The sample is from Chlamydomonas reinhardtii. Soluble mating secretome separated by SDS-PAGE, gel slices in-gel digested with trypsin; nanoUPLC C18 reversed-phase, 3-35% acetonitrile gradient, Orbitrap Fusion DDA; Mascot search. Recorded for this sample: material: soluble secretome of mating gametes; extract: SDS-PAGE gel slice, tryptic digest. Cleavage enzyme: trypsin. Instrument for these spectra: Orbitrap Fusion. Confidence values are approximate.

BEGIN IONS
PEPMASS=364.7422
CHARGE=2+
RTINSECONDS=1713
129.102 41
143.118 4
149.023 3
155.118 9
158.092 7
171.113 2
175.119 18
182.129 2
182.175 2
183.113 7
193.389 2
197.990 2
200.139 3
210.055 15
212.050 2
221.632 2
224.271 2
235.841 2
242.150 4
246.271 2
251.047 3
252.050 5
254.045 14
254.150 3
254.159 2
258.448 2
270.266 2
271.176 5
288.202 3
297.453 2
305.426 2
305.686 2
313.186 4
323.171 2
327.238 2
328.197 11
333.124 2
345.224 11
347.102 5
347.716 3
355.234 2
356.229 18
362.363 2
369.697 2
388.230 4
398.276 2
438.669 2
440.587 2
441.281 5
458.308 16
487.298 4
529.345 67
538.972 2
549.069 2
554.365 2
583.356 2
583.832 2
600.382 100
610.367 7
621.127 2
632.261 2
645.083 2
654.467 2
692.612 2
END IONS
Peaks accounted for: 175.119 (y1), 288.202 (y2), 345.224 (y3), 458.308 (y4), 529.345 (y5), 600.382 (y6), 200.139 (b2), 271.176 (b3), 441.281 (b5), 554.365 (b6), 158.092 (y1-NH3), 328.197 (y3-NH3), 583.356 (y6-NH3), 182.129 (b2-H2O), 183.113 (b2-NH3), 254.150 (b3-NH3), 356.229 (p-NH3++), 143.118 (int(LG-CO)), 171.113 (int(LG)), 242.150 (int(ALG)), 313.186 (int(AALG)), 355.234 (int(ALGL))
Top candidate: KAALGLR 99%
Modified residues: none
Formula: C32H61N11O8
Precursor mass error: -0.8 ppm
Neutral mass: 727.470 Da
Residues the ladder does not order: none